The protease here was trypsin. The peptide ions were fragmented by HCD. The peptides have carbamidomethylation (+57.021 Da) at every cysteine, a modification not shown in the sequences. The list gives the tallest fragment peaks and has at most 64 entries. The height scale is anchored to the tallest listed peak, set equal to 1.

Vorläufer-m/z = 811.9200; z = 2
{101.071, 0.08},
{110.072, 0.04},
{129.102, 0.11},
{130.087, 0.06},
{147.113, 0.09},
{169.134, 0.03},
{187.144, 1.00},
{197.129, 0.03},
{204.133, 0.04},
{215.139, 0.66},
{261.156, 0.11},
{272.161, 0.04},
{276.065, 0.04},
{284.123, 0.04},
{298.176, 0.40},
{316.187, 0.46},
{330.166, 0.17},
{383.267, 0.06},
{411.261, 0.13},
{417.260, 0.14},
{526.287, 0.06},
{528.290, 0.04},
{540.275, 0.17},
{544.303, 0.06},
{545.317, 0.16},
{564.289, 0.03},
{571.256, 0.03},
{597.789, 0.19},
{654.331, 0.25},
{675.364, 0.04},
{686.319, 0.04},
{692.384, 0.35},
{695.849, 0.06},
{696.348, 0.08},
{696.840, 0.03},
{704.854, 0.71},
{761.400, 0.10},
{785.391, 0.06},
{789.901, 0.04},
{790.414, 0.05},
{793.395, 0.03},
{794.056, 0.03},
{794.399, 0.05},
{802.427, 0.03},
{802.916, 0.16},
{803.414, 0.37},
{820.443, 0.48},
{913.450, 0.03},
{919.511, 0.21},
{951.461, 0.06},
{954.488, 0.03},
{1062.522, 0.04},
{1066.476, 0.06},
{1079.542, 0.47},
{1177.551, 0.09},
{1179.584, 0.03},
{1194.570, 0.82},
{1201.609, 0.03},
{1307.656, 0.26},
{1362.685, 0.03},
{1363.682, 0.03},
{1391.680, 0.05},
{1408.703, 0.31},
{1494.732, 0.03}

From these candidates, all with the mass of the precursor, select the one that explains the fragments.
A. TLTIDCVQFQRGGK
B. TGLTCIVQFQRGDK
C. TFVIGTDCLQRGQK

Candidate A.

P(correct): 0.99
Marked peaks:
101.071	imm Q
129.102	y1-H2O
130.087	y1-NH3
147.113	y1
187.144	a2
197.129	b2-H2O
204.133	y2
215.139	b2
261.156	y3
276.065	DC internal
298.176	b3-H2O
316.187	b3
330.166	TID internal
411.261	b4-H2O
417.260	y4
526.287	b5-H2O
528.290	y5-NH3
540.275	y9^2
544.303	b5
545.317	y5
597.789	y10^2
654.331	y11^2
675.364	y6-NH3
686.319	b6-H2O
692.384	y6
695.849	y12-H2O^2
696.348	y12-NH3^2
704.854	y12^2
761.400	y13^2
785.391	b7-H2O
802.916	parent-H2O^2
803.414	parent-NH3^2
820.443	y7
913.450	b8-H2O
919.511	y8
1062.522	y9-NH3
1079.542	y9
1177.551	y10-NH3
1194.570	y10
1307.656	y11
1362.685	b11
1363.682	b11 isotope
1391.680	y12-NH3
1408.703	y12